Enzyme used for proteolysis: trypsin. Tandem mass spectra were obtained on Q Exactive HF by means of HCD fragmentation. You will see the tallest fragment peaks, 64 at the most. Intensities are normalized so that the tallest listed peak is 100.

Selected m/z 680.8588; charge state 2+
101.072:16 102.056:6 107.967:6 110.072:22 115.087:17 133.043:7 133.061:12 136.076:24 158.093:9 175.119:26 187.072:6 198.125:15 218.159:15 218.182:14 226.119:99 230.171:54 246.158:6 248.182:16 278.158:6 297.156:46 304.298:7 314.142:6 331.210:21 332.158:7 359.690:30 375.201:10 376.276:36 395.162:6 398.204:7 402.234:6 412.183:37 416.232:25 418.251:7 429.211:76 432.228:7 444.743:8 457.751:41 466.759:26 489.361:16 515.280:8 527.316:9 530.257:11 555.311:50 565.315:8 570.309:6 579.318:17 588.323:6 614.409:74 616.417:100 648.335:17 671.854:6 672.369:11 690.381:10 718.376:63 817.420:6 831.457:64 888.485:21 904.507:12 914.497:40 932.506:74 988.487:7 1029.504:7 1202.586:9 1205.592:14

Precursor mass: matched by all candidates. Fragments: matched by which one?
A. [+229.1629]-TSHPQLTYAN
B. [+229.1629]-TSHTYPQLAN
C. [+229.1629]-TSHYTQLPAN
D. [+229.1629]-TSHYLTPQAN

Answer: D

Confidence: 0.99
Identified fragments:
101.072 → imm(Q)
110.072 → imm(H)
133.061 → y1
136.076 → imm(Y)
187.072 → y2-NH3
198.125 → internal PQ-CO
226.119 → internal PQ
230.171 → whole tag
297.156 → internal PQA
332.158 → y3
398.204 → internal TPQA
412.183 → y4-NH3
416.232 → b5^2
418.251 → b2
429.211 → y4
457.751 → b6-H2O^2
466.759 → b6^2
515.280 → b7^2
527.316 → a3
530.257 → y5
555.311 → b3
570.309 → b8-H2O^2
579.318 → b8^2
671.854 → precursor-H2O^2
690.381 → a4
718.376 → b4
831.457 → b5
904.507 → a6
914.497 → b6-H2O
932.506 → b6